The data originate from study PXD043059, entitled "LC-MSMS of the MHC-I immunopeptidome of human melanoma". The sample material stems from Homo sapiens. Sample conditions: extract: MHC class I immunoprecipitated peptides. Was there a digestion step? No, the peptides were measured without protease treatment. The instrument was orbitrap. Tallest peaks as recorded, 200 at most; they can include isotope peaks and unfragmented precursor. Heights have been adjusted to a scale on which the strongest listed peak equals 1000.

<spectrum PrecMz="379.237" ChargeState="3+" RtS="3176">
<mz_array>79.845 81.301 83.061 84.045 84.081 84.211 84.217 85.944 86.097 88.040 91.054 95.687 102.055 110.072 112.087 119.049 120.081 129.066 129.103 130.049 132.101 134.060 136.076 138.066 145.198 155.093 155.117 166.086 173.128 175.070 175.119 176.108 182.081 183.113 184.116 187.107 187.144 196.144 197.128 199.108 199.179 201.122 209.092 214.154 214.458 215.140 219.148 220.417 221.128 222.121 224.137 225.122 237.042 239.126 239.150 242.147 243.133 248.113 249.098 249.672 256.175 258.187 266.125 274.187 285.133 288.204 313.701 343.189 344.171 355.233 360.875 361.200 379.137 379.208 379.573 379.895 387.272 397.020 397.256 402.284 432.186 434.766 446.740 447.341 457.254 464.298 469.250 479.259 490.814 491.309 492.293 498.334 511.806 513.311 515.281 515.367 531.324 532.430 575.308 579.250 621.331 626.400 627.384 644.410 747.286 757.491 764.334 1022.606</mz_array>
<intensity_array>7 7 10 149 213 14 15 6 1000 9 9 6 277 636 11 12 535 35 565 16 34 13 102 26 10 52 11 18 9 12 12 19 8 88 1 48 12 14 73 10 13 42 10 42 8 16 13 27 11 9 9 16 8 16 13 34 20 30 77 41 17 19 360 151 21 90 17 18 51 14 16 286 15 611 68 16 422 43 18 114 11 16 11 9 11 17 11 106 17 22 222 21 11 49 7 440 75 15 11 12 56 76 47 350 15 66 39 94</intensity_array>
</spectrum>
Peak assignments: y1 +I = 132.101, y2 +R = 288.204, y3 +V = 387.272, y4 +K = 515.367, y4^2 = 258.187, y5 +E = 644.410, y6 +L = 757.491, b2 +HQ = 266.125, b4 +LL = 492.293, b5 +E = 621.331, y4-NH3 = 498.334, y4-NH3^2 = 249.672, y5-H2O = 626.400, y5-NH3 = 627.384, y5-H2O^2 = 313.701, y8-H2O^2 = 490.814, y8-NH3^2 = 491.309, b2-H2O = 248.113, b2-NH3 = 249.098, b3-H2O = 361.200, a4 = 464.298, internal LE-CO = 215.140, internal LE-H2O = 225.122, internal LE = 243.133, internal VR = 256.175, internal QLL = 355.233, internal EKVR = 513.311, E-H2O immonium = 84.045, K-NH3 immonium = 84.081, L/I immonium = 86.097, E immonium = 102.055, H immonium = 110.072, R-NH3 immonium = 112.087
Leading candidate: HQLLEKVRI - 99%
PTMs: none; Molecular formula: C51H90N16O13; Calculated mass: 1134.6873 Da; Matched intensity: 59%; Backbone bonds with an ion: 7 of 8; Observed mass: 1134.689 Da